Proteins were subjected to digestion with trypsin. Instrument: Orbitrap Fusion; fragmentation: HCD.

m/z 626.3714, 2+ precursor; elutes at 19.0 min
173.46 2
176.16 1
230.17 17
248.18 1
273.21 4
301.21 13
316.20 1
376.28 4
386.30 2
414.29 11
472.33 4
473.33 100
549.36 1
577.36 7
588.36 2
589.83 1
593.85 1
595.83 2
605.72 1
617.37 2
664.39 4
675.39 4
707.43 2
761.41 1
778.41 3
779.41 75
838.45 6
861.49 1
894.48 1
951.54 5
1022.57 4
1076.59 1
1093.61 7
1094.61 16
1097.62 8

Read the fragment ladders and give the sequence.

Neutral mass 1250.728 Da (precursor m/z 626.3714, 2+).

y series, C-terminal residue first, counted from water plus a proton (19.018):
y1 376.28: +357.26 = K(+229.16)
y2 473.33: +97.05 = P
y3 588.36: +115.03 = D
y4 675.39: +87.03 = S
y5 838.45: +163.06 = Y
y6 951.54: +113.09 = L/I
Whole peptide (MH+) minus the last y ion: 300.20 = A with the terminal +229.16

From the N-terminus, the b series, with one proton (1.007) as its origin:
b1 301.21: +300.20 = A with the terminal +229.16
b2 414.29: +113.08 = L/I
b3 577.36: +163.07 = Y
b4 664.39: +87.03 = S
b5 779.41: +115.02 = D
What is left from the last b ion to MH+ less water: 454.31 = a gap, perhaps K(+229.16) + P

The match is the peptide [TMT6plex]-ALYSDPK[TMT6plex]. Its calculated mass is 1250.728 Da. The mass differences alone cannot distinguish L from I.

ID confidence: almost certain, 99%
Annotation: y1 (376.28) | y2 (473.33) | y3 (588.36) | y4 (675.39) | y5 (838.45) | y6 (951.54) | b1 (301.21) | b2 (414.29) | b3 (577.36) | b4 (664.39) | b5 (779.41) | b5-H2O (761.41) | a1 (273.21) | a2 (386.30) | a3 (549.36) | precursor-H2O²⁺ (617.37) | tag ion (230.17)